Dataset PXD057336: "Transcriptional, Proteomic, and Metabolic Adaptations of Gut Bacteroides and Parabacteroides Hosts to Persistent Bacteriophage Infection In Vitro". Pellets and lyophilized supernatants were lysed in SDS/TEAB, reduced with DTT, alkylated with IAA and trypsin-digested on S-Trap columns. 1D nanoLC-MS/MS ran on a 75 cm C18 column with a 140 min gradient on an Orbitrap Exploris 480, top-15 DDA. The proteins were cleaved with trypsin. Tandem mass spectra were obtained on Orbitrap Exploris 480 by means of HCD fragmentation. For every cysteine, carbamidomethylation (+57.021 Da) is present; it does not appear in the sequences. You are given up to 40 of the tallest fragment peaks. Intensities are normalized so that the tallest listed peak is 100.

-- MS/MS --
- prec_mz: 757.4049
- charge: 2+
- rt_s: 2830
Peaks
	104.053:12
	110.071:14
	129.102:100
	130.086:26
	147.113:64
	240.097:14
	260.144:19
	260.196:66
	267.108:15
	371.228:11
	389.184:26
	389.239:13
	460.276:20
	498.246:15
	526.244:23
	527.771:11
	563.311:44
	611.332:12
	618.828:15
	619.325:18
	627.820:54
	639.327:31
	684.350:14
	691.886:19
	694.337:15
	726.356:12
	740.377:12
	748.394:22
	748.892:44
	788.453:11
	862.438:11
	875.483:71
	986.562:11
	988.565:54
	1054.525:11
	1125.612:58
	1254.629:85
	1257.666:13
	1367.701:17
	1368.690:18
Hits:
  MKEHLSNTLAEIK (confidence 0.99)
Bond coverage: 10 of 12 | Protein: 2-amino-3-ketobutyrate coenzyme A ligase (kbl, A0A6N2VYE3) | Taxon: Bacteroides intestinalis
Fragment assignments:
m/z 104.053: imm M
m/z 110.071: imm H
m/z 129.102: y1-H2O
m/z 130.086: y1-NH3
m/z 147.113: y1
m/z 260.144: b2
m/z 260.196: y2
m/z 267.108: int(EH)
m/z 371.228: y3-H2O
m/z 389.184: b3
m/z 389.239: y3
m/z 460.276: y4
m/z 498.246: a4
m/z 526.244: b4
m/z 527.771: b9^2
m/z 563.311: y10^2
m/z 611.332: a5
m/z 618.828: y11-H2O^2
m/z 619.325: y11-NH3^2
m/z 639.327: b5
m/z 684.350: b12^2
m/z 691.886: y12^2
m/z 726.356: b6
m/z 748.394: precursor-H2O^2
m/z 748.892: precursor-NH3^2
m/z 788.453: y7
m/z 875.483: y8
m/z 988.565: y9
m/z 1054.525: b9
m/z 1125.612: y10
m/z 1367.701: b12